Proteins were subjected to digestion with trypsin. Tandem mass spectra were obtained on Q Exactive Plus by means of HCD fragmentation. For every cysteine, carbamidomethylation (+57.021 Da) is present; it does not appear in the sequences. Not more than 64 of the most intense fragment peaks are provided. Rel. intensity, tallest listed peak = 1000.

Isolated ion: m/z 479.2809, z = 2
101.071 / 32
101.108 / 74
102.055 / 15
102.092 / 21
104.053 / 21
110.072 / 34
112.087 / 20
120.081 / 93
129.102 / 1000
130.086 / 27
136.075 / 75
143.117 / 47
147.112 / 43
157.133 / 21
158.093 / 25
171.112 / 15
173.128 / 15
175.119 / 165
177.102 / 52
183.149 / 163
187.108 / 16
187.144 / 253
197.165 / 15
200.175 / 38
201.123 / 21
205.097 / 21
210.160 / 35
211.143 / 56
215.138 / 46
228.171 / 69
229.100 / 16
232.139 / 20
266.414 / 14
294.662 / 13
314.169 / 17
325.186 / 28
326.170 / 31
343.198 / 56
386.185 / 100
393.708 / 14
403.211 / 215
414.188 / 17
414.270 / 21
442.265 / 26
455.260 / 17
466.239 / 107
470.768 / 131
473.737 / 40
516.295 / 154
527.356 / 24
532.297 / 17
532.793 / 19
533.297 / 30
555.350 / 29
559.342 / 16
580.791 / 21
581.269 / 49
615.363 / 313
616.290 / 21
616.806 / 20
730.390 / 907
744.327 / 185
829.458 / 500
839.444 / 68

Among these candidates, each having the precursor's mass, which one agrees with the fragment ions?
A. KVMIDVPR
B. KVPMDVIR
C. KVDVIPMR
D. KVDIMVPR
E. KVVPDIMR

The answer is KVDVIPMR, option C. Ion matches (b and y): 4 for A, 4 for B, 10 for C, 6 for D and 4 for E.

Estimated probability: 99%
Ions assigned: 175.119 -> y1 +R, 403.211 -> y3 +PM, 516.295 -> y4 +I, 615.363 -> y5 +V, 730.390 -> y6 +D, 829.458 -> y7 +V, 228.171 -> b2 +KV, 343.198 -> b3 +D, 442.265 -> b4 +V, 555.350 -> b5 +I, 158.093 -> y1-NH3, 386.185 -> y3-NH3, 210.160 -> b2-H2O, 211.143 -> b2-NH3, 325.186 -> b3-H2O, 326.170 -> b3-NH3, 101.108 -> a1, 200.175 -> a2, 414.270 -> a4, 527.356 -> a5, 470.768 -> p-NH3^2, 229.100 -> internal PM, 314.169 -> internal VDV, 104.053 -> imm(M), 112.087 -> imm(R-NH3)